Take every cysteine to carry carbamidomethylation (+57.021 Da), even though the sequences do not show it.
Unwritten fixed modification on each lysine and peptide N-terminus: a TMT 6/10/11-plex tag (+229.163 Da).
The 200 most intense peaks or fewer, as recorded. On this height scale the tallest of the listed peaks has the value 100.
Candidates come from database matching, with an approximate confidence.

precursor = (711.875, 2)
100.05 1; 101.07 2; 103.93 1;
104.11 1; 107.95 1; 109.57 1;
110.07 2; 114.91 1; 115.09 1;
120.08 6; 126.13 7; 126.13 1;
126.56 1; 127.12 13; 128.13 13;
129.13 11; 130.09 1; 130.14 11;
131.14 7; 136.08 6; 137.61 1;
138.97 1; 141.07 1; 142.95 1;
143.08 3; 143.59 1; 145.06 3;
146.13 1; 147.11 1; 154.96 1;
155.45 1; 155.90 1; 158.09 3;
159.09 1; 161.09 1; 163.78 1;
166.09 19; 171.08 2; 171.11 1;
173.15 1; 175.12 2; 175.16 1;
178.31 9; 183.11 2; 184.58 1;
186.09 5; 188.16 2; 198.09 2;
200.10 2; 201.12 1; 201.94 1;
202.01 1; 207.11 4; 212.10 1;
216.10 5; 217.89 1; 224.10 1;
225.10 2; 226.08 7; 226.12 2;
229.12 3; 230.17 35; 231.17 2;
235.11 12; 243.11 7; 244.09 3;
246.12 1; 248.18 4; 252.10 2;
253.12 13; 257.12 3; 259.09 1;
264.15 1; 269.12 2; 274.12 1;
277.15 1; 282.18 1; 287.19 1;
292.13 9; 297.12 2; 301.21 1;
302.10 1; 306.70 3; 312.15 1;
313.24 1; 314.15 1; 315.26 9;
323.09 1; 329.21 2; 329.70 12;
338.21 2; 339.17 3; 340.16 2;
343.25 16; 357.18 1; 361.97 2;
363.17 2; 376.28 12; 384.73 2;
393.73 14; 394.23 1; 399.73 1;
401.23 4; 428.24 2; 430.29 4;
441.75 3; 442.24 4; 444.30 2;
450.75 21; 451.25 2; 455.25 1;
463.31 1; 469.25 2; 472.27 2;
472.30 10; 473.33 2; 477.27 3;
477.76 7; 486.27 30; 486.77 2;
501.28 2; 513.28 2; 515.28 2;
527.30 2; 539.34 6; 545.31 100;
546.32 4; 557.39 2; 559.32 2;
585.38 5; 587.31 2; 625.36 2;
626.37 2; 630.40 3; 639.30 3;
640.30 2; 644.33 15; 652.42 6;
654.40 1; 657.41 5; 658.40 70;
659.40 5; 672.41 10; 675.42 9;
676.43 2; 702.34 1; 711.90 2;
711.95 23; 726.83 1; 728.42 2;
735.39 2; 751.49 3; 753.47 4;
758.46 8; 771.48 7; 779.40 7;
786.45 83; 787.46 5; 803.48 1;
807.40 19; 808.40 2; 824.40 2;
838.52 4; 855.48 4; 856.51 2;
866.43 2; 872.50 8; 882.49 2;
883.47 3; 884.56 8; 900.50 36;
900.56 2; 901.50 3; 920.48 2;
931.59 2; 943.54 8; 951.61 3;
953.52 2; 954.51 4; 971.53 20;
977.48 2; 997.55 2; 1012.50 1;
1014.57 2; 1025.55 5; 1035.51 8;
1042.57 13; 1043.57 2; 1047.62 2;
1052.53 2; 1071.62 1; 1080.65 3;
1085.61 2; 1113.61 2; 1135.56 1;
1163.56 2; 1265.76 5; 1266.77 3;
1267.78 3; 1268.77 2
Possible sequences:
1) LSDLQNAAAGSF, firm
Chemical formula: C59[13C]4H100N15[15N]O21 | Intensity explained: 57% | Source protein: Mitochondrial ornithine transporter 1 (Slc25a15, Q9WVD5) | Protein's organism: Mus musculus | Neutral mass: 1421.735 Da | Specificity: one end was not made by the enzyme | Residues whose order the peaks leave open: none
Fragment assignments:
- b(3), 545.31
- b(5), 786.45
- b(4), 658.40
- b(6), 900.50
- whole tag, 230.17
- b(7), 971.53
- y(1), 166.09
- b(1), 343.25
- y(2), 253.12
- reporter, 128.13
- reporter, 127.12
- b(8), 1042.57
- y(2)-H2O, 235.11
- reporter, 130.14
- reporter, 129.13
- y(3)-H2O, 292.13
- a(1), 315.26
- a(5), 758.46
- a(7), 943.54
- a(6), 872.50
- int QN, 243.11
- reporter, 131.14
- reporter, 126.13
- immonium F, 120.08
- b(4) M+1, 659.40
- int NA, 186.09
- b(5) M+1, 787.46
- int AGS, 216.10
- b(8)-NH3, 1025.55
- b(3) M+1, 546.32
- b(2), 430.29
- b(7)-NH3, 954.51
- a(4), 630.40
- b(6)-NH3, 883.47
- int NA-CO, 158.09
- int AA, 143.08
- int GS, 145.06
- int NAA, 257.12
- b(6) M+1, 901.50
- int DL, 229.12
- int AAG, 200.10
- b(8) M+1, 1043.57
- whole tag M+1, 231.17
- y(4)-H2O, 363.17
- int AGS-H2O, 198.09
- b(6)-H2O, 882.49
- b(9), 1113.61
- a(8), 1014.57
- b(7)-H2O, 953.52
- b(3)-H2O, 527.30
- immonium Q, 101.07
- a(9), 1085.61
- int QNA, 314.15
- int DL-CO, 201.12
- int DLQ, 357.18
- reporter, 126.13
- int AA-CO, 115.09

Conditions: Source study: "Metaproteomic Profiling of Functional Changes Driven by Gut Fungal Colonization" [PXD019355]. Derived from Mus musculus. Conditions of this sample: material: jejunal tissue. Enzyme used for proteolysis: trypsin. MS2 spectra: HCD, acquired on Orbitrap Fusion Lumos.